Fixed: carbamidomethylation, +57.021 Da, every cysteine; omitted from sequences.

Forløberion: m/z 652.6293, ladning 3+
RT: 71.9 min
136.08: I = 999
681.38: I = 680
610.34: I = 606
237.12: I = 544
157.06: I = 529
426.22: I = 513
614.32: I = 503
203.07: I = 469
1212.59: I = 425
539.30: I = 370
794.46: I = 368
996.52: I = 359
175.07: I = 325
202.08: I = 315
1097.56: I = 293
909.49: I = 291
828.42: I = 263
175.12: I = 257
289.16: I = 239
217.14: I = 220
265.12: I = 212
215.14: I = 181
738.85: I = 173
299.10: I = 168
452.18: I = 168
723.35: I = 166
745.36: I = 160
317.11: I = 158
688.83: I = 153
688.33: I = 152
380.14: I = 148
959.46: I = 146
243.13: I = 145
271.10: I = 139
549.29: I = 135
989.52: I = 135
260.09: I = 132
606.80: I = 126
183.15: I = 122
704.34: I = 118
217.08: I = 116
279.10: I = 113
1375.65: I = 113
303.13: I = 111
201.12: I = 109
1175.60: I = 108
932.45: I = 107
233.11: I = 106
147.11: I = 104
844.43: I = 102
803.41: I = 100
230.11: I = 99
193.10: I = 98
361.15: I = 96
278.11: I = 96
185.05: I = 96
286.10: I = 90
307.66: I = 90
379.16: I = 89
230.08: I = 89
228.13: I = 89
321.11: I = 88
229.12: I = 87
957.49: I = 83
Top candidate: SDGGYTYDTSDLAALHNR (99%)
Modifications: none
Molecular formula: C82H122N24O32
Calculated monoisotopic mass: 1954.8657 Da
Matched intensity: 66%
Bond coverage: 16 of 17
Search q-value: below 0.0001
Organism: Sparus aurata
Observed mass: 1954.866 Da
Order taken from the database: S1-D2
Identified fragments:
175.12,y1 +R
289.16,y2 +N
426.22,y3 +H
539.30,y4 +L
610.34,y5 +A
681.38,y6 +A
794.46,y7 +L
909.49,y8 +D
996.52,y9 +S
1097.56,y10 +T
549.29,y10(2+)
1212.59,y11 +D
606.80,y11(2+)
1375.65,y12 +Y
688.33,y12(2+)
738.85,y13(2+) +T
203.07,b2 +SD
260.09,b3 +G
317.11,b4 +G
185.05,b2-18
299.10,b4-18
175.07,a2
201.12,internal-DL-28
217.08,internal-DT
229.12,internal-DL
230.08,internal-DGG
237.12,internal-YT-28
265.12,internal-YT
278.11,internal-GGY
279.10,internal-YD
379.16,internal-GGYT
380.14,internal-TYD
136.08,immonium Y
688.83,y12(2+) isotope

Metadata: Material from Sparus aurata was analysed. Conditions of this sample: material: skin mucus; treatment: hypoxia. Proteolysis: trypsin. Instrument used: Q Exactive.